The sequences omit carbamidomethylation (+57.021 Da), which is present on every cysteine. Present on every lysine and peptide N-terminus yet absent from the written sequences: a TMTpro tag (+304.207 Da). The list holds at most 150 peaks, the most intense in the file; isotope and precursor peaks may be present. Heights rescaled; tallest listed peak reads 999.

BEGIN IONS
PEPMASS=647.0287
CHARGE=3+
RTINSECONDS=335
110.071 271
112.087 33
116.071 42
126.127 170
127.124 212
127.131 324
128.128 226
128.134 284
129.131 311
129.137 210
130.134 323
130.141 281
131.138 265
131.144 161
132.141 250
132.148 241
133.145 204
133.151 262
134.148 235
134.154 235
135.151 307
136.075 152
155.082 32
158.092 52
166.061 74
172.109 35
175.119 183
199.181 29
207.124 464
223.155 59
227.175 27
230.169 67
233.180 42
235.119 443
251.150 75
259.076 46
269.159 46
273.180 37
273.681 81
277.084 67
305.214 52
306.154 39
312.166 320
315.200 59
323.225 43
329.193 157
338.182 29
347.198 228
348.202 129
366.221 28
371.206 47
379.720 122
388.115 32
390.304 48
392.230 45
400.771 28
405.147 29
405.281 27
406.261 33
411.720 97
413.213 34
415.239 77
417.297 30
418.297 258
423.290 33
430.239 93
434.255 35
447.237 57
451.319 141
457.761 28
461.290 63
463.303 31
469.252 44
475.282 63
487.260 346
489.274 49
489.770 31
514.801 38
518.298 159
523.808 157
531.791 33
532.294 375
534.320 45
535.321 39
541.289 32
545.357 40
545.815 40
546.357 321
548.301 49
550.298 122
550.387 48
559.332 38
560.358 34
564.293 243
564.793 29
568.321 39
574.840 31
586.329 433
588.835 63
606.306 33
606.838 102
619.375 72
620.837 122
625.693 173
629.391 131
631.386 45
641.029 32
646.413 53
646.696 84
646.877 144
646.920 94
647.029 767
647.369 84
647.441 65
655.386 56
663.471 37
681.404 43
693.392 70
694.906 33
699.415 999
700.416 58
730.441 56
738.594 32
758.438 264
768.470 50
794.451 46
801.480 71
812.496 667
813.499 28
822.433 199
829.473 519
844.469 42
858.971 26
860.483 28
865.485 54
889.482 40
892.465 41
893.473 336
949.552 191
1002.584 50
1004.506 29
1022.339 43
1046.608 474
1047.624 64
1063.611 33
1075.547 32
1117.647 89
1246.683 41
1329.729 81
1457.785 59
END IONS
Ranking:
1. LQM(ox)EAPHIIVGTPGR (prob. 99%)
Calculated monoisotopic mass: 1938.0682 Da; Intensity explained: 76%; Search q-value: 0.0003; Species: Homo sapiens; Observed mass: 1938.064 Da
Annotation: immonium H at 110.07, immonium R-NH3 at 112.09, reporter ion at 126.13, reporter ion at 127.12, reporter ion at 127.13, reporter ion at 128.13, reporter ion at 128.13, reporter ion at 129.13, reporter ion at 129.14, reporter ion at 130.13, reporter ion at 130.14, reporter ion at 131.14, reporter ion at 131.14, reporter ion at 132.14, reporter ion at 132.15, reporter ion at 133.15, reporter ion at 133.15, reporter ion at 134.15, reporter ion at 134.15, reporter ion at 135.15, int PG at 155.08, y1-NH3 at 158.09, y1 at 175.12, int II-CO at 199.18, int PH-CO at 207.12, int HI-CO at 223.16, int II at 227.18, int PH at 235.12, int HI at 251.15, int M(ox)E-H2O at 259.08, int M(ox)E at 277.08, cleaved tag at 305.21, int APH at 306.15, y3-NH3 at 312.17, y3 at 329.19, int PHI at 348.20, a1 at 390.30, y4-NH3 at 413.21, b1 at 418.30, y4 at 430.24, int PHII at 461.29, int HIIV at 463.30, y5-H2O at 469.25, y9²⁺ at 475.28, y5 at 487.26, y10-H2O²⁺ at 514.80, y10²⁺ at 523.81, b2 at 546.36, y11²⁺ at 559.33, int PHIIV at 560.36, b7²⁺ at 564.29, b7²⁺ isotope at 564.79, y6-H2O at 568.32, y6 at 586.33, b8²⁺ at 620.84, parent-CH4SO³⁺ at 625.69, b3-CH4SO at 629.39, parent-H2O³⁺ at 641.03, parent³⁺ at 647.03, parent³⁺ isotope at 647.37, y7-H2O at 681.40, b3 at 693.39, y7 at 699.42, y7 isotope at 700.42, b4-CH4SO at 758.44, y8 at 812.50, y8 isotope at 813.50, b4 at 822.43, b5-CH4SO at 829.47, b5 at 893.47, y9 at 949.55, y10 at 1046.61, y11 at 1117.65, y12 at 1246.68, y13-CH4SO at 1329.73, y14-CH4SO at 1457.79

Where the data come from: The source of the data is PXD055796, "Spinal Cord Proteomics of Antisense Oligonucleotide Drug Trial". Taxon: Homo sapiens. Sample conditions: run type: fraction series; material: spinal cord tissue; extract: high-pH reversed-phase peptide fraction; fraction: 87. Digestion protease: trypsin. Instrument: Orbitrap Astral (fragmentation by HCD).